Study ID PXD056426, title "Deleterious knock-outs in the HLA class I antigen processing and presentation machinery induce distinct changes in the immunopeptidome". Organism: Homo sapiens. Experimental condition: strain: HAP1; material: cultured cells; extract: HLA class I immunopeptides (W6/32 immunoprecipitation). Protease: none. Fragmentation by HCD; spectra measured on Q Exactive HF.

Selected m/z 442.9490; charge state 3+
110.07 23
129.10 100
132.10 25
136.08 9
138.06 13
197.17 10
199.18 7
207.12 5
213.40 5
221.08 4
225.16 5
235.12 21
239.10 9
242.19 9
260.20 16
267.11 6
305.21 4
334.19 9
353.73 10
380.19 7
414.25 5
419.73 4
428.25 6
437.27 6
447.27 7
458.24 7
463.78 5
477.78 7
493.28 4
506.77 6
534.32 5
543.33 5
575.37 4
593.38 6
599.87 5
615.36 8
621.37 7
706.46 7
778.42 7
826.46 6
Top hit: KLIEHPHVLKL
Confidence: very strong
Alternative assignments: nothing close
Monoisotopic mass: 1325.8183 Da | Precursor mass error: +5.1 ppm | Matched intensity: 44% | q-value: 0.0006 | Measured neutral mass: 1325.825 Da | Order not fixed by the main ion series: I3-H5
Explained peaks: imm. H = 110.07, y1+ = 132.10, b2-NH3+ = 225.16, b2+ = 242.19, y2+ = 260.20, y5++ = 305.21, internal-PHV = 334.19, y6++ = 353.73, internal-IEH = 380.19, b7-NH3++ = 419.73, b7++ = 428.25, prec-NH3+++ = 437.27, internal-PHVL = 447.27, b8++ = 477.78, internal-LIEH = 493.28, b9++ = 534.32, y9++ = 543.33, internal-PHVLK = 575.37, a5+ = 593.38, y10++ = 599.87, b5+ = 621.37, y6+ = 706.46